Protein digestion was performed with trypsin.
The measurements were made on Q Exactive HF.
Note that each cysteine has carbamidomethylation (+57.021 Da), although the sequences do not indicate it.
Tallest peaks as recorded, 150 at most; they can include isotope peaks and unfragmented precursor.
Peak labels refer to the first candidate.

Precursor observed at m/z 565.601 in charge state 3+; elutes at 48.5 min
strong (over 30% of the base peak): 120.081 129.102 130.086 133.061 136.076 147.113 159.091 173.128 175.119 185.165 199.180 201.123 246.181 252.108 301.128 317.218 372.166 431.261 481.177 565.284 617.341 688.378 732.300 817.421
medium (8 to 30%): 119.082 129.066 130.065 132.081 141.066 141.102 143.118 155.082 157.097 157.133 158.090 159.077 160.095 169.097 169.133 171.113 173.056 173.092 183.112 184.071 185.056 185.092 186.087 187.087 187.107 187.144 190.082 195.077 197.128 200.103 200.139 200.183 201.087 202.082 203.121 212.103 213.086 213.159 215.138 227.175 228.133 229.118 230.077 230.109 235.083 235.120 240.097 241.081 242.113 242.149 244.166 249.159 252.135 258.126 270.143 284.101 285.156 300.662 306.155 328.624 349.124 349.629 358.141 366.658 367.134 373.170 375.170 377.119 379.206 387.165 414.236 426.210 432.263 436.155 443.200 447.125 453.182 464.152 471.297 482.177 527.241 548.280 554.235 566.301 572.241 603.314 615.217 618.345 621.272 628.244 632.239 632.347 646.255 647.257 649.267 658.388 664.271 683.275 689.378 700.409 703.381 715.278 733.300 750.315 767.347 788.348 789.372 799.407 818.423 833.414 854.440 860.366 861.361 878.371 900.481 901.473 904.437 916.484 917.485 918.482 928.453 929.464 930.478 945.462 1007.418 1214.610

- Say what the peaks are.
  [(147.113, "y1+"), (246.181, "y2+"), (317.218, "y3+"), (431.261, "y4+"), (617.341, "y5+"), (688.378, "y6+"), (817.421, "y7+"), (1214.610, "y11+"), (230.077, "b2+"), (481.177, "b4+"), (649.267, "b6+"), (750.315, "b7+"), (878.371, "b8+"), (1007.418, "b9+"), (129.102, "y1-H2O+"), (130.086, "y1-NH3+"), (414.236, "y4-NH3+"), (300.662, "y5-NH3++"), (799.407, "y7-H2O+"), (928.453, "y8-NH3+"), (464.152, "b4-NH3+"), (632.239, "b6-NH3+"), (732.300, "b7-H2O+"), (366.658, "b7-H2O++"), (860.366, "b8-H2O+"), (202.082, "a2+"), (453.182, "a4+"), (621.272, "a6+"), (252.135, "PAT-H2O internal"), (270.143, "PAT internal"), (285.156, "NAV internal"), (306.155, "HPA internal"), (367.134, "DNH internal"), (372.166, "AWN internal"), (387.165, "EAW internal"), (443.200, "AWNA internal"), (159.091, "Imm-W"), (160.095, "Imm-W isotope"), (373.170, "AWN internal isotope"), (432.263, "y4+ isotope"), (482.177, "b4+ isotope"), (618.345, "y5+ isotope"), (689.378, "y6+ isotope"), (733.300, "b7-H2O+ isotope"), (818.423, "y7+ isotope"), (929.464, "y8-NH3+ isotope")]

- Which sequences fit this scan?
  NDNHPATQEAWNAVK
Certainty: very strong

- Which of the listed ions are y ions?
  y1, y2, y3, y4, y5, y6, y7 and y11.

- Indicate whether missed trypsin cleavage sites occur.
  It has none.